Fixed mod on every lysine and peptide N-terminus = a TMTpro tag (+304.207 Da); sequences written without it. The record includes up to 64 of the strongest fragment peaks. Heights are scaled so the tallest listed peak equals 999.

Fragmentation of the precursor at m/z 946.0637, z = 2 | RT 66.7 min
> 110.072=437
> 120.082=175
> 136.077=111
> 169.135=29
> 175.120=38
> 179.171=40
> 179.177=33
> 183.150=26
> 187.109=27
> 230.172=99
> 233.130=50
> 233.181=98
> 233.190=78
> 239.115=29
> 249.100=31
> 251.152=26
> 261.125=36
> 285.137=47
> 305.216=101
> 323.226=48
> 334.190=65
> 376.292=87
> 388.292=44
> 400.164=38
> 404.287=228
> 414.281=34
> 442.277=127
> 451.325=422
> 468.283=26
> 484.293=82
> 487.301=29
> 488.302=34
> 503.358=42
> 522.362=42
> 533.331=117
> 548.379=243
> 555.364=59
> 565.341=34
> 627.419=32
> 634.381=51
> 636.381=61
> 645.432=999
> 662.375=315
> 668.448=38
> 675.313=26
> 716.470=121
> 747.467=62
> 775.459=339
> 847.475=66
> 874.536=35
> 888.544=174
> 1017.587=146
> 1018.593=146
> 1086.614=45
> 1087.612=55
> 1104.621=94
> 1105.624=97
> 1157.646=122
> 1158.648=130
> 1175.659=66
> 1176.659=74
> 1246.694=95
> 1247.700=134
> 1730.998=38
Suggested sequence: VEELIESAAPPK (confidence 0.99)
Elemental formula: C73[13C]14H145N15[15N]4O26
Calculated monoisotopic mass: 1890.0959 Da
Mass error: +8.9 ppm
Protein: Protein ARK2N (Ark2n, Q8BH50)
Position in protein: 10-21
Protein's organism: Mus musculus
Observed mass: 1890.113 Da
Assigned peaks: intact tag 305.216, a1 376.292, b1 404.287, y1 451.325, b2 533.331, y2 548.379, y3-H2O 627.419, a3 634.381, y3 645.432, b3 662.375, y4 716.470, a4 747.467, b4 775.459, y6 874.536, b5 888.544, b6 1017.587, b6 isotope 1018.593, b7-H2O 1086.614, b7-H2O isotope 1087.612, b7 1104.621, b7 isotope 1105.624, b8-H2O 1157.646, b8-H2O isotope 1158.648, b8 1175.659, b8 isotope 1176.659, b9 1246.694, b9 isotope 1247.700

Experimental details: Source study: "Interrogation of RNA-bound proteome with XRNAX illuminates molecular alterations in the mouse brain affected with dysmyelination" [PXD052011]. This sample is of Mus musculus origin. Digestion: trypsin. Spectra were acquired by HCD fragmentation; the instrument was Q Exactive HF-X.